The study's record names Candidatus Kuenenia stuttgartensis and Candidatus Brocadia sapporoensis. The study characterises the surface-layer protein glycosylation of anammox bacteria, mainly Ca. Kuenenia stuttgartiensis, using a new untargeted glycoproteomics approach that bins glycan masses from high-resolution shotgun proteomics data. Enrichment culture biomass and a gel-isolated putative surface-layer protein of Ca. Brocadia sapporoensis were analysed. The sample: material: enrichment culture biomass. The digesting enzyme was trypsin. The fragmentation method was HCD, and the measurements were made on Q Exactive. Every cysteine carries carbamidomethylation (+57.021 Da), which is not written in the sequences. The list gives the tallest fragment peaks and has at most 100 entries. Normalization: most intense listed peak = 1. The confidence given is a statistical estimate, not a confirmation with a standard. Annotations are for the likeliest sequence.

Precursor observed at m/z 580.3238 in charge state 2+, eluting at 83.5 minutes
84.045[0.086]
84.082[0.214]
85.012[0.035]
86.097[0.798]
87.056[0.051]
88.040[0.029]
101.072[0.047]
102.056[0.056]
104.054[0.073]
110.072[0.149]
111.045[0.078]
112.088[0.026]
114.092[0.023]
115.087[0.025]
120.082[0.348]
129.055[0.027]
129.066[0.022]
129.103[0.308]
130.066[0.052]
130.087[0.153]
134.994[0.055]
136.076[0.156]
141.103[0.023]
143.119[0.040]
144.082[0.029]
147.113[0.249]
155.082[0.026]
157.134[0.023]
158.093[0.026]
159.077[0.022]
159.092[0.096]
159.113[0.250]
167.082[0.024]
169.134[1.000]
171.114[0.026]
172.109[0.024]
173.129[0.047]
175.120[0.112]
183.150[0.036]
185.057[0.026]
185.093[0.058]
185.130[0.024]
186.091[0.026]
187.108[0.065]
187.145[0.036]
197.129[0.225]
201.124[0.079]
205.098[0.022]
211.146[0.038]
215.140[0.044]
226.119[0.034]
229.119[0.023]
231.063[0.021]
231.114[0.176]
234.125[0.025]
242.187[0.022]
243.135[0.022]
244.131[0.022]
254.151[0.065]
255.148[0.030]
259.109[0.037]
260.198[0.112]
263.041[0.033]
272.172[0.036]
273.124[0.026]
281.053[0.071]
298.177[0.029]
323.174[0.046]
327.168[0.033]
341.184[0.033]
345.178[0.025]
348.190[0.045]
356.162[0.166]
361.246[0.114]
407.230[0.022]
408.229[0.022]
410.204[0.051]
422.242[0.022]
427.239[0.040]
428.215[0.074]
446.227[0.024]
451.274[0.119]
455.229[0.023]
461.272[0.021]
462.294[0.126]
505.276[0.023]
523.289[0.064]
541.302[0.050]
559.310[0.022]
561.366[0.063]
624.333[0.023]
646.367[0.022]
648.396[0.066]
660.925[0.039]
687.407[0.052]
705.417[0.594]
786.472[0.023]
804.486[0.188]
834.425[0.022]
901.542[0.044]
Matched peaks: 84.045 -> a1, 84.082 -> Imm-K-NH3, 86.097 -> Imm-L/I, 101.072 -> Imm-Q, 120.082 -> Imm-F, 129.103 -> y1-H2O, 130.087 -> y1-NH3, 147.113 -> y1, 159.113 -> int. SV-CO, 169.134 -> int. PV-CO, 173.129 -> int. VT-CO, 187.108 -> int. SV, 187.145 -> int. TL-CO, 197.129 -> int. PV, 201.124 -> int. VT, 215.140 -> int. TL, 226.119 -> int. VGS-H2O, 231.114 -> a2, 242.187 -> y2-H2O, 244.131 -> int. VGS, 254.151 -> int. PVG, 259.109 -> b2, 260.198 -> y2, 341.184 -> int. PVGS, 345.178 -> int. GSVT, 356.162 -> b3, 361.246 -> y3, 427.239 -> a4, 451.274 -> y9 2+, 455.229 -> b4, 462.294 -> y4, 541.302 -> int. PVGSVT, 561.366 -> y5, 648.396 -> y6, 687.407 -> y7-H2O, 705.417 -> y7, 786.472 -> y8-H2O, 804.486 -> y8, 901.542 -> y9
Candidates:
1) (-17.03)-QFPVGSVTTLK 99%
Mods: cyclisation to pyroglutamate on the N-terminus
Molecular formula: C54H86N12O16
Calculated mass: 1158.6285 Da
Precursor mass error: +3.9 ppm
Share of listed intensity explained: 71%
Bonds covered: 9 of 10
Protein: Similar to the Rieske Protein II of bc1 complex (qcrB, Q1Q5P2)
Precursor neutral mass: 1158.633 Da
Residues the ladder does not order: Q1-F2